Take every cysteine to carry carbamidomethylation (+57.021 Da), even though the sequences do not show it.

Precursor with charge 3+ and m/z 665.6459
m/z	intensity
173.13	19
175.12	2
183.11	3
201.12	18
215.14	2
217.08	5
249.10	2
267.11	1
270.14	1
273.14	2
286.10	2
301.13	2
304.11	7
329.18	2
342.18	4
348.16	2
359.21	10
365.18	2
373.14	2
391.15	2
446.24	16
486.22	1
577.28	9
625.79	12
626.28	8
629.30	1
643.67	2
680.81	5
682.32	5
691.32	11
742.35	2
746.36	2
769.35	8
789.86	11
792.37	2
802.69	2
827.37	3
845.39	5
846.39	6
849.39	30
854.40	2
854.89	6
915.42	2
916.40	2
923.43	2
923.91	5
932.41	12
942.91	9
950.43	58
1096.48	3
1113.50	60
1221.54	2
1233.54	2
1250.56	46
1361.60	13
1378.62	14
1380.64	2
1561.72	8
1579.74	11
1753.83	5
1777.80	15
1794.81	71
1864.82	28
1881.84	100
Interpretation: ISSESLQHYTGTNMSPSR, high
Modifications: none; Error: -0.2 ppm; Matched intensity: 87%; Protein match: Cytochrome b-c1 complex subunit 2, mitochondrial-like (LOC113496410, A0A7E5VSY1); Location: 192-209; Precursor neutral mass: 1993.916 Da; Order taken from the database: P16-S17
Explained peaks:
173.13	19	a2
175.12	2	y1
183.11	3	b2-H2O
201.12	18	b2
215.14	2	?
217.08	5	internal SE
249.10	2	?
267.11	1	?
270.14	1	b3-H2O
273.14	2	internal HY-CO
286.10	2	internal SSE-H2O
301.13	2	internal HY
304.11	7	internal SSE
329.18	2	internal SLQ
342.18	4	y3-NH3
348.16	2	?
359.21	10	y3
365.18	2	?
373.14	2	?
391.15	2	internal SSES
446.24	16	y4
486.22	1	b5-H2O
577.28	9	y5
625.79	12	y11++
626.28	8	?
629.30	1	?
643.67	2	?
680.81	5	y12-H2O++
682.32	5	?
691.32	11	y6
742.35	2	?
746.36	2	y13++
769.35	8	?
789.86	11	y14++
792.37	2	y7
802.69	2	?
827.37	3	?
845.39	5	y15-H2O++
846.39	6	?
849.39	30	y8
854.40	2	y15++
854.89	6	?
915.42	2	?
916.40	2	?
923.43	2	?
923.91	5	?
932.41	12	y9-H2O
942.91	9	?
950.43	58	y9
1096.48	3	y10-NH3
1113.50	60	y10
1221.54	2	?
1233.54	2	y11-NH3
1250.56	46	y11
1361.60	13	y12-NH3
1378.62	14	y12
1380.64	2	?
1561.72	8	y14-NH3
1579.74	11	?
1753.83	5	?
1777.80	15	y16-NH3
1794.81	71	y16
1864.82	28	y17-NH3
1881.84	100	y17

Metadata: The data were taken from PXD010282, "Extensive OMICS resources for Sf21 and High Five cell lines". The study covers Spodoptera frugiperda and Trichoplusia ni. Cleavage enzyme: trypsin. Multiply charged fragments may be listed at their singly charged m/z, since the data were charge-deconvoluted.